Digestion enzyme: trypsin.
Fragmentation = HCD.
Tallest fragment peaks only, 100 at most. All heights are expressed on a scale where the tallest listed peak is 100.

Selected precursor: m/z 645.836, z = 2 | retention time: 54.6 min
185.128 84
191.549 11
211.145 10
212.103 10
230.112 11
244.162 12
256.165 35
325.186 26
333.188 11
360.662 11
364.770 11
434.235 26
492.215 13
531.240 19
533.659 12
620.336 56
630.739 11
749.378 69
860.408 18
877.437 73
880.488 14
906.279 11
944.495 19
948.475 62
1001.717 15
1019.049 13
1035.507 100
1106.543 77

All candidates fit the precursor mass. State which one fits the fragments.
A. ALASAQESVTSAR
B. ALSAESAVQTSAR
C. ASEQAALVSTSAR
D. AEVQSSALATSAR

Candidate A. b and y ions matched in the spectrum: 10 for A, 5 for B, 3 for C and 2 for D.

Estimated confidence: very strong, 99%
What each peak is:
- y3 +SAR, 333.188
- y4 +T, 434.235
- y6 +SV, 620.336
- y7 +E, 749.378
- y8 +Q, 877.437
- y9 +A, 948.475
- y10 +S, 1035.507
- y11 +A, 1106.543
- b2 +AL, 185.128
- b3 +A, 256.165
- y8-NH3, 860.408
- b4-H2O, 325.186
- int ASA-H2O, 212.103
- int ASA, 230.112